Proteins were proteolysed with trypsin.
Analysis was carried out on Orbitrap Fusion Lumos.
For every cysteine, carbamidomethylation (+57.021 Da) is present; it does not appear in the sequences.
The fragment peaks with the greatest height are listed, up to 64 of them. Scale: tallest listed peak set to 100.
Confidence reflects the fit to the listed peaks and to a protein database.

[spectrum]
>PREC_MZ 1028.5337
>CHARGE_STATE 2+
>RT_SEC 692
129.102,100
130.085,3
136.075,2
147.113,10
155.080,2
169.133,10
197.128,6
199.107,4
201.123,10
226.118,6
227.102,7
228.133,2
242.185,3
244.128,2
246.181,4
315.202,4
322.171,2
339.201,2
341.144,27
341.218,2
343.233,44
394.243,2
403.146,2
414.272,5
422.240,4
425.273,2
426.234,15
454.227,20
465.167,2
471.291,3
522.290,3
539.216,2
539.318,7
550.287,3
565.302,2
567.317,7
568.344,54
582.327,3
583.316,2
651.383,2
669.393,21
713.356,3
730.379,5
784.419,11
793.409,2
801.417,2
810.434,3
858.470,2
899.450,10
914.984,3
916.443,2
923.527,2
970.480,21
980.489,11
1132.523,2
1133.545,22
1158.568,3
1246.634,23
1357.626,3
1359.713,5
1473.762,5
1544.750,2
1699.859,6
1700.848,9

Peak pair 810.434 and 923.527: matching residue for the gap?
The gap is 113.093, which matches leucine or isoleucine (L/I), residue mass 113.084.

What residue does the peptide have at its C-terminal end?
Lysine, K.

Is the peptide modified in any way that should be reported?
No, none to report.

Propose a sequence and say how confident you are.
DLKPENILYADDTPGAPVK
P(correct): 85%
Alternatives: DKLPENILYADDTPGAPVK - 15%
The peaks leave doubt about the order of one residue pair.

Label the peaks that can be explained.
129.10 [y1-H2O], 130.09 [y1-NH3], 136.08 [Imm-Y], 147.11 [y1], 155.08 [internal PG], 169.13 [internal PV-CO], 197.13 [internal PV], 199.11 [internal TP], 201.12 [a2], 226.12 [internal PGA], 227.10 [internal PE], 228.13 [internal NI], 242.19 [internal LK], 246.18 [y2], 339.20 [b3-H2O], 341.14 [internal PEN], 341.22 [internal NIL], 343.23 [y3], 403.15 [internal ADDT], 414.27 [y4], 422.24 [internal PGAPV], 454.23 [internal PENI], 471.29 [y5], 565.30 [b5-H2O], 568.34 [y6], 583.32 [b5], 651.38 [y7-H2O], 669.39 [y7], 730.38 [internal PENILY], 784.42 [y8], 793.41 [b7-NH3], 810.43 [b7], 899.45 [y9], 923.53 [b8], 970.48 [y10], 1133.55 [y11], 1246.63 [y12], 1359.71 [y13], 1473.76 [y14], 1699.86 [y16], 1700.85 [y16 iso1]